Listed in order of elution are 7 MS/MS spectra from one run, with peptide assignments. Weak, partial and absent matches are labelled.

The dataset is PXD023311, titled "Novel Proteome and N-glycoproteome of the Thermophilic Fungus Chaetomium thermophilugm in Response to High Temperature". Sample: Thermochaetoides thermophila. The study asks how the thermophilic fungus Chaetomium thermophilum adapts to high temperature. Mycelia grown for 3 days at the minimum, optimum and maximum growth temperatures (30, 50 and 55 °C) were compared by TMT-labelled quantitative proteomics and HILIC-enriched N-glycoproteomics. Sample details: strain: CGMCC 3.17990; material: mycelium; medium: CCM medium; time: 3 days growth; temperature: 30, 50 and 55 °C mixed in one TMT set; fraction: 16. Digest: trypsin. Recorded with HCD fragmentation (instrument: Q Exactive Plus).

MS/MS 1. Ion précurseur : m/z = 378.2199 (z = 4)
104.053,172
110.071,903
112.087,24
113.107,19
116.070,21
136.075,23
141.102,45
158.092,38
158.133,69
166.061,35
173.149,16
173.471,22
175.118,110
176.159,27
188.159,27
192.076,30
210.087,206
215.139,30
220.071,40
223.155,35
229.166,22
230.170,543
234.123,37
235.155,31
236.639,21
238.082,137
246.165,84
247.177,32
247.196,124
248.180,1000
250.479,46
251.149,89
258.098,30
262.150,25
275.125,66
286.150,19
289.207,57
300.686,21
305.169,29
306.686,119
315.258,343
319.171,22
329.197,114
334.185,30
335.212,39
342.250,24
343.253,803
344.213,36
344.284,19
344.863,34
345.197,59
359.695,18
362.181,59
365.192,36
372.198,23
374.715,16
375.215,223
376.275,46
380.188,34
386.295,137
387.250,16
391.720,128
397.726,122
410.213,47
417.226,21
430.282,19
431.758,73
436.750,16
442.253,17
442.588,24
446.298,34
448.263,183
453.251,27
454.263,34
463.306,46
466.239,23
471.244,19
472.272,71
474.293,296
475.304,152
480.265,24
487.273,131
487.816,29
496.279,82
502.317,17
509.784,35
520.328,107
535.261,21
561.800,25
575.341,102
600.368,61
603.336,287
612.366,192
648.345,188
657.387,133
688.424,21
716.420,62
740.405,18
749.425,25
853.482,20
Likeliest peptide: (+229.16)-IMELHH(+57.02)SK(+229.16)
Conf.: low, 55%
Lower-ranked matches: another sequence or form - low, 45%
Neutral mass: 1508.850 Da
Annotated peaks: y1 at 376.28; y2 at 463.31; y3 at 657.39; y3^2 at 329.20; y4^2 at 397.73; y5^2 at 454.26; b1 at 343.25; b2 at 474.29; b3 at 603.34; b4 at 716.42; b5 at 853.48; y2-H2O^2 at 223.16; y6-H2O^2 at 509.78; a1 at 315.26; a2 at 446.30; a3 at 575.34; a4 at 688.42; imm(M) at 104.05; imm(H) at 110.07; intact tag at 230.17

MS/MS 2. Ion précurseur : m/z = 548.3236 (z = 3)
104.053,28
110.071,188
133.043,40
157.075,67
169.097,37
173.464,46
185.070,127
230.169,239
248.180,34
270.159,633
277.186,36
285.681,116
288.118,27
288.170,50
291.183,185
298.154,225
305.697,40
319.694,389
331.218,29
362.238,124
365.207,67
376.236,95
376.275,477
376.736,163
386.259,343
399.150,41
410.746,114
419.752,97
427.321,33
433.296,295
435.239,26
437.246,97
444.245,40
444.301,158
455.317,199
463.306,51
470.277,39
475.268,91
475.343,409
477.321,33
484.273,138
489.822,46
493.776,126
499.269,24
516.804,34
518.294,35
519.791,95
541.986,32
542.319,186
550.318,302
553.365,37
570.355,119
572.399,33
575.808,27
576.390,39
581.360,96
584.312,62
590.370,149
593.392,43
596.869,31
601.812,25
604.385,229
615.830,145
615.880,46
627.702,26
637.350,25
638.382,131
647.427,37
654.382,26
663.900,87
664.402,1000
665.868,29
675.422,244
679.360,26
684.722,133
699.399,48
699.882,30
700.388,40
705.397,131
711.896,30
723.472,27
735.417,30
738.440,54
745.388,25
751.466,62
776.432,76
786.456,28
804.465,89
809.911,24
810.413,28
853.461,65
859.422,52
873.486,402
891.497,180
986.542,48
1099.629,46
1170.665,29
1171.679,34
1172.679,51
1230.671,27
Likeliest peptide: (+229.16)-TLHGLSEAEVK(+229.16) with an M+1 precursor
Conf.: high, 99%
Lower-ranked matches: none
Modified residues: a TMT 6/10/11-plex tag on the N-terminus and a TMT 6/10/11-plex tag on K11
Calculated mass: 1640.9503 Da
Neutral mass: 1641.949 Da (M+1 peak)
Annotated peaks: y1 at 376.28; y2 at 475.34; y3 at 604.39; y4 at 675.42; y5 at 804.47; y6 at 891.50; b1 at 331.22; b2 at 444.30; b3 at 581.36; b3^2 at 291.18; b4 at 638.38; b4^2 at 319.69; b5 at 751.47; b5^2 at 376.24; b6^2 at 419.75; b7^2 at 484.27; b8^2 at 519.79; b9^2 at 584.31; y5-H2O at 786.46; y6-H2O at 873.49; y6-H2O^2 at 437.25; b6-H2O^2 at 410.75; b7-H2O^2 at 475.27; a3 at 553.37; a5 at 723.47; parent-H2O^3 at 541.99; parent-NH3^3 at 542.32; SEA internal at 288.12; imm(H) at 110.07; intact tag at 230.17; b5^2+i at 376.74

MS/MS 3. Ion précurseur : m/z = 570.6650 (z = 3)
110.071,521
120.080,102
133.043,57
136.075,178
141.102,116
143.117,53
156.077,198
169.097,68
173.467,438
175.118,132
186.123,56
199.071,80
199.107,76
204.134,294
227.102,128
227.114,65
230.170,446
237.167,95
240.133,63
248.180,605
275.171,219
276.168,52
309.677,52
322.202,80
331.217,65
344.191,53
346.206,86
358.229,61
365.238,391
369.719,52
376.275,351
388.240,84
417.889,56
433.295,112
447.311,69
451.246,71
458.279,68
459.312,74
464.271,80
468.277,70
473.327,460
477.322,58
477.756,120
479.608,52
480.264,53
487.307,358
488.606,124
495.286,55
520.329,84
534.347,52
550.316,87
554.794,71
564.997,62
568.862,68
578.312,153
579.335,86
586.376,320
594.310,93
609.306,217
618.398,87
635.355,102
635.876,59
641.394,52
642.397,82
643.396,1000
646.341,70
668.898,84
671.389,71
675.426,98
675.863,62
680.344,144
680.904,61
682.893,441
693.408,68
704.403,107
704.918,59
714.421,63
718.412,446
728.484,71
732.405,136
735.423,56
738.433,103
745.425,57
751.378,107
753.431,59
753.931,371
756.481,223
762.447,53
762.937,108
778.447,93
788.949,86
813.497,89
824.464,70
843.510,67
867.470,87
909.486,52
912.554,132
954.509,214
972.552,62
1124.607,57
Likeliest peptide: none found
Neutral mass: 1708.973 Da

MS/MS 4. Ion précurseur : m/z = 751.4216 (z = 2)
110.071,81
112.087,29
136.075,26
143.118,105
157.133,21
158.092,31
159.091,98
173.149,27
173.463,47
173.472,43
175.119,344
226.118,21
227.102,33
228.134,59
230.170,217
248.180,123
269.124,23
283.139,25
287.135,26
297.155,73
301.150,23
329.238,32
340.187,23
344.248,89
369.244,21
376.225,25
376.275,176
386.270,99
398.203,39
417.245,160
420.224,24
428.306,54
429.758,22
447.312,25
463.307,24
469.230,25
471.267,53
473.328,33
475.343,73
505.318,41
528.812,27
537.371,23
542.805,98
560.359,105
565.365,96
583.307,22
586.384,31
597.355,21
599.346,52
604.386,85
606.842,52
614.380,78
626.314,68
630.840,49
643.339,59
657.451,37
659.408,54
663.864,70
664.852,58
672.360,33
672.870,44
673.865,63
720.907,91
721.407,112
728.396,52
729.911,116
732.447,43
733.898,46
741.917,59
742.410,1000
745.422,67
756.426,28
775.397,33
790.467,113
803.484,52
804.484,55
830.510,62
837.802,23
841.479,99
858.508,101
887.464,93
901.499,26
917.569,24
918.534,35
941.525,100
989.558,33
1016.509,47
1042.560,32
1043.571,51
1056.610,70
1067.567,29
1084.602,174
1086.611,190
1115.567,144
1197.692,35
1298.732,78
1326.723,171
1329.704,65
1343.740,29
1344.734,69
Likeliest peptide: (+229.16)-RVEMIPELER with an M+1 precursor
Conf.: high, 99%
Lower-ranked matches: none
Modified residues: a TMT 6/10/11-plex tag on the N-terminus
Calculated mass: 1499.8333 Da
Neutral mass: 1500.829 Da (M+1 peak)
Annotated peaks: y1 at 175.12; y3 at 417.25; y5 at 643.34; y6 at 756.43; y7 at 887.46; y8 at 1016.51; y9 at 1115.57; b1 at 386.27; b3 at 614.38; b4 at 745.42; b5 at 858.51; b5^2 at 429.76; b7 at 1084.60; b7^2 at 542.81; b8 at 1197.69; b8^2 at 599.35; b9 at 1326.72; b9^2 at 663.86; y1-NH3 at 158.09; y2-NH3 at 287.14; y5-NH3 at 626.31; b3-NH3 at 597.36; b4-NH3 at 728.40; b5-NH3 at 841.48; b7-NH3 at 1067.57; a3 at 586.38; a5 at 830.51; a7 at 1056.61; a9 at 1298.73; parent-H2O^2 at 741.92; parent-NH3^2 at 742.41; PE internal at 227.10; IPE internal at 340.19; PELE internal at 469.23; imm(R-NH3) at 112.09; intact tag at 230.17

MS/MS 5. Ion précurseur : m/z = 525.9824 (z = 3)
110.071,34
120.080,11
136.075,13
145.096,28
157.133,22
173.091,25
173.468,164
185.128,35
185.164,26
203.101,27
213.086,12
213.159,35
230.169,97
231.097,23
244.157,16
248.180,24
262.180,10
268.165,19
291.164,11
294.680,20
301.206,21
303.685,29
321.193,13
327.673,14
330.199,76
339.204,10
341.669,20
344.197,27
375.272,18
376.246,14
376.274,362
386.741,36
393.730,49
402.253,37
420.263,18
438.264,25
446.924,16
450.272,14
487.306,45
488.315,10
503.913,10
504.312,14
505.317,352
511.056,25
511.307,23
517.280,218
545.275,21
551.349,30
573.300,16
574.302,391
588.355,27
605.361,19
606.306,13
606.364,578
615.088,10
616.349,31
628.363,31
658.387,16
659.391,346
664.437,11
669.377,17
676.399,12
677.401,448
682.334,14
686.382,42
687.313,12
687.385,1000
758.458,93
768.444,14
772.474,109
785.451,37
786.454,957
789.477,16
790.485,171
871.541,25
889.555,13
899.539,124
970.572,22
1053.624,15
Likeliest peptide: (+229.16)-ATN(+0.98)GIVLATEK(+229.16)
Conf.: high, 99%
Lower-ranked matches: none
Modified residues: a TMT 6/10/11-plex tag on the N-terminus, deamidation on N3 and a TMT 6/10/11-plex tag on K11
Calculated mass: 1574.9285 Da
Neutral mass: 1574.925 Da
Annotated peaks: y1 at 376.27; y2 at 505.32; y3 at 606.36; y3^2 at 303.69; y4 at 677.40; y4^2 at 339.20; y5 at 790.49; y6 at 889.56; b1 at 301.21; b2 at 402.25; b3 at 517.28; b4 at 574.30; b5 at 687.39; b6 at 786.45; b7 at 899.54; b8 at 970.57; y2-H2O at 487.31; y2-H2O^2 at 244.16; y3-H2O at 588.36; y3-H2O^2 at 294.68; y4-H2O at 659.39; y4-H2O^2 at 330.20; y5-H2O at 772.47; y5-H2O^2 at 386.74; y6-H2O at 871.54; b5-H2O at 669.38; b6-H2O at 768.44; a6 at 758.46; AT-CO internal at 145.10; LA-CO internal at 157.13; AT internal at 173.09; LA internal at 185.13; IV-CO internal at 185.16; TE-CO internal at 203.10; TE-H2O internal at 213.09; IV internal at 213.16; TE internal at 231.10; intact tag at 230.17

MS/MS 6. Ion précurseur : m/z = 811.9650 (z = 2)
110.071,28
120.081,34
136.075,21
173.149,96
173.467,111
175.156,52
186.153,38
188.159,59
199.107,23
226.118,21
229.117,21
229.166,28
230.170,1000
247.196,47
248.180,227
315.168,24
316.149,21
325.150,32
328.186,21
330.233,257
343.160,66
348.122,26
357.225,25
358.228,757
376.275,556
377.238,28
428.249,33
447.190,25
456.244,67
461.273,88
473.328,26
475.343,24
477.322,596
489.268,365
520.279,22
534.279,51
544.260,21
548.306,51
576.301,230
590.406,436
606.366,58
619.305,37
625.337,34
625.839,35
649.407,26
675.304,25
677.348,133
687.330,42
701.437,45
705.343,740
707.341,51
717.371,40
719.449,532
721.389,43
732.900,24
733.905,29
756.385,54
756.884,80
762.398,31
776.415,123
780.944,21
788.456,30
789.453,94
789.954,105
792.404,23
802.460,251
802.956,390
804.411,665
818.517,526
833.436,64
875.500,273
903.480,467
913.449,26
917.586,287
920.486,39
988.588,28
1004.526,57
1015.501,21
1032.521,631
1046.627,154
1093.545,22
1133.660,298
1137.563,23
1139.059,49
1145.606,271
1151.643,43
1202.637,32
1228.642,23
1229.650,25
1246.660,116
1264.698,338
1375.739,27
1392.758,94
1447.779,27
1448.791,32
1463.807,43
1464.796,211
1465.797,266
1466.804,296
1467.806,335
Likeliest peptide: (+229.16)-QMSEVVEITK(+229.16) with an M+1 precursor
Conf.: high, 99%
Lower-ranked matches: none
Modified residues: a TMT 6/10/11-plex tag on the N-terminus and a TMT 6/10/11-plex tag on K10
Calculated mass: 1620.9162 Da
Neutral mass: 1621.915 Da (M+1 peak)
Annotated peaks: y1 at 376.28; y2 at 477.32; y3 at 590.41; y4 at 719.45; y5 at 818.52; y6 at 917.59; y7 at 1046.63; y8 at 1133.66; y9 at 1264.70; b1 at 358.23; b2 at 489.27; b3 at 576.30; b4 at 705.34; b5 at 804.41; b6 at 903.48; b7 at 1032.52; b8 at 1145.61; b9 at 1246.66; y4-H2O at 701.44; b4-H2O at 687.33; b7-NH3 at 1015.50; b9-H2O at 1228.64; a1 at 330.23; a2 at 461.27; a3 at 548.31; a4 at 677.35; a5 at 776.42; a7 at 1004.53; parent-H2O^2 at 802.46; parent-NH3^2 at 802.96; EV internal at 229.12; SEV internal at 316.15; EVV internal at 328.19; MSE internal at 348.12; MSEV internal at 447.19; intact tag at 230.17; b9-H2O+i at 1229.65

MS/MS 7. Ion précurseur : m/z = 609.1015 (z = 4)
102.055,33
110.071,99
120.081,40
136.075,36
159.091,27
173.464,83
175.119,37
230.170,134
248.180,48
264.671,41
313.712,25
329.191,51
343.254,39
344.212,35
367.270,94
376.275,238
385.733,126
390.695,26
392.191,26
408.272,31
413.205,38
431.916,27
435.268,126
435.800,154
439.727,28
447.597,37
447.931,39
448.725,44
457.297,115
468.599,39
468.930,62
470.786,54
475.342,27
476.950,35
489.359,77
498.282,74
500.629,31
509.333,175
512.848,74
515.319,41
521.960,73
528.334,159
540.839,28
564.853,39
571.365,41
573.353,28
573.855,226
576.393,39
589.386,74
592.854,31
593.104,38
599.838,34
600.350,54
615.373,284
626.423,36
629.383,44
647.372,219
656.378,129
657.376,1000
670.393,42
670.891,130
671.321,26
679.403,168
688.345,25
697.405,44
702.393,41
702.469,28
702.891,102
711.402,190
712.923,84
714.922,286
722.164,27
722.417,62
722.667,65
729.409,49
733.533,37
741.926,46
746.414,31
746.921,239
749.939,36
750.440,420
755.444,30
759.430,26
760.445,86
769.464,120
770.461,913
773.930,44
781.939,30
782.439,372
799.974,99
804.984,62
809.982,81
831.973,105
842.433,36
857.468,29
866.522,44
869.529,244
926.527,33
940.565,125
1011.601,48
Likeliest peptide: (+229.16)-NLAELVAAQM(+15.99)EFHK(+229.16)K(+229.16) with an M+1 precursor
Conf.: high, 99%
Lower-ranked matches: none
Modified residues: a TMT 6/10/11-plex tag on the N-terminus, oxidation on M10, a TMT 6/10/11-plex tag on K14 and a TMT 6/10/11-plex tag on K15
Calculated mass: 2431.3866 Da
Neutral mass: 2432.377 Da (M+1 peak)
Annotated peaks: y1 at 376.28; y2 at 733.53; y2^2 at 367.27; y3^2 at 435.80; y4^2 at 509.33; y5^2 at 573.86; y6^2 at 647.37; y6^3 at 431.92; y7^2 at 711.40; y8^2 at 746.92; y8^3 at 498.28; y9^2 at 782.44; y9^3 at 521.96; y10^2 at 831.97; b1 at 344.21; b2 at 457.30; b3 at 528.33; b4 at 657.38; b5 at 770.46; b6 at 869.53; b7 at 940.57; b8 at 1011.60; y5-H2O^2 at 564.85; y6-CH4SO^2 at 615.37; y7-CH4SO^2 at 679.40; y7-H2O^2 at 702.39; y7-NH3^2 at 702.89; y8-CH4SO^2 at 714.92; y9-CH4SO^2 at 750.44; y9-NH3^2 at 773.93; y10-CH4SO^2 at 799.97; a4 at 629.38; parent-CH4SO^4 at 592.85; imm(E) at 102.06; imm(H) at 110.07; imm(F) at 120.08; intact tag at 230.17; parent-CH4SO^4+i at 593.10